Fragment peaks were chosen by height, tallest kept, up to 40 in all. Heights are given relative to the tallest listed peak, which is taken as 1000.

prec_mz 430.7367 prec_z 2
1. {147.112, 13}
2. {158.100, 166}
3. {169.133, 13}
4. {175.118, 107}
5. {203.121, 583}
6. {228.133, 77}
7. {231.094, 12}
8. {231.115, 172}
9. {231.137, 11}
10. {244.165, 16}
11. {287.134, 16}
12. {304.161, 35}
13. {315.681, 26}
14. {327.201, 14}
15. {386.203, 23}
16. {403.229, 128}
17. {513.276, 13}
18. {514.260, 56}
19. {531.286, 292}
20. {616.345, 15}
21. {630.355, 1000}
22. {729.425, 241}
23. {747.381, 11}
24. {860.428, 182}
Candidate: MVVQVER, 0.99
Molecular formula: C36H65N11O11S
Calculated monoisotopic mass: 859.4586 Da
Mass error: +0.3 ppm
Matched intensity: 86%
Bond coverage: 6 of 6
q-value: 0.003
Species: Homo sapiens
Specificity: one end was not made by the enzyme
Labelled peaks: y(1) = 175.118; a(2) = 203.121; internal VQ = 228.133; b(2) = 231.115; y(2)-17 = 287.134; y(2) = 304.161; y(5)^2 = 315.681; internal VVQ = 327.201; y(3)-17 = 386.203; y(3) = 403.229; y(4)-18 = 513.276; y(4)-17 = 514.260; y(4) = 531.286; y(5) = 630.355; y(6) = 729.425

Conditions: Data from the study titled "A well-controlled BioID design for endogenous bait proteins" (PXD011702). Sample organism: Homo sapiens. The study develops a BioID proximity-labelling design for endogenous p53 in which a T2A-BirA* module is knocked into the TP53 locus and a base editor converts T2A cleavage into a p53-BirA* fusion, giving isogenic control and bait populations. Endogenous-design samples are compared with forced overexpression of p53-BirA* and parental controls by label-free quantification after doxorubicin treatment, in biological triplicate. Experimental condition: strain: HCT116; material: cells; treatment: doxorubicin and biotin; dose: doxorubicin 1 µM; biotin 50 µM; time: 24 h; medium: McCoy's 5A with dialyzed FBS; extract: streptavidin enrichment of biotinylated proteins. Peptides were produced with trypsin as the protease. Instrument of acquisition: Q Exactive. Note that fragments of known charge are reported as if singly charged.